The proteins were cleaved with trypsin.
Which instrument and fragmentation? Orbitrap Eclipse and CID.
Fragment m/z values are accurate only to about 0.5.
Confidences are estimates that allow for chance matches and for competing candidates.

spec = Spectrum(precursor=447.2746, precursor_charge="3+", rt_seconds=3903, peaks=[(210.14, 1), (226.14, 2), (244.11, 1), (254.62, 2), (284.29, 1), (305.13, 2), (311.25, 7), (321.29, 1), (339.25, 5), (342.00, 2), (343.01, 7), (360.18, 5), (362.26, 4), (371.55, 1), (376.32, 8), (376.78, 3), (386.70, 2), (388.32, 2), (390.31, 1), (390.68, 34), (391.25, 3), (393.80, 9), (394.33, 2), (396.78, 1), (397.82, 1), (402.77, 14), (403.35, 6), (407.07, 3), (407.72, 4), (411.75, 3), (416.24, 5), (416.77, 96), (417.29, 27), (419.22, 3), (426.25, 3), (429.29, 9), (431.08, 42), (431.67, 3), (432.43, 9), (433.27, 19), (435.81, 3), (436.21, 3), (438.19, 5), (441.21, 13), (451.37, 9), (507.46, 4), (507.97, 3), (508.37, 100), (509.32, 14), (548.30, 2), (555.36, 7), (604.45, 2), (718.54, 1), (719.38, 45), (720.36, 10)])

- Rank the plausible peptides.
  * [+304.2071]-ALDDIGK[+304.2071]: 0.99

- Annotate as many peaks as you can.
  * 376.32 = b1
* 416.77 = b5++
* 426.25 = y5++
* 433.27 = y1-H2O
* 451.37 = y1
* 508.37 = y2
* 509.32 = y2 13C
* 719.38 = b4
* 720.36 = b4 13C

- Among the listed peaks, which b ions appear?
  b1, b4 and b5.

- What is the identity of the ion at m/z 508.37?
  The m/z 508.37 peak is y2, meaning the last 2 residues (GK), charge 1+.

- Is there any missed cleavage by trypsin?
  None were missed.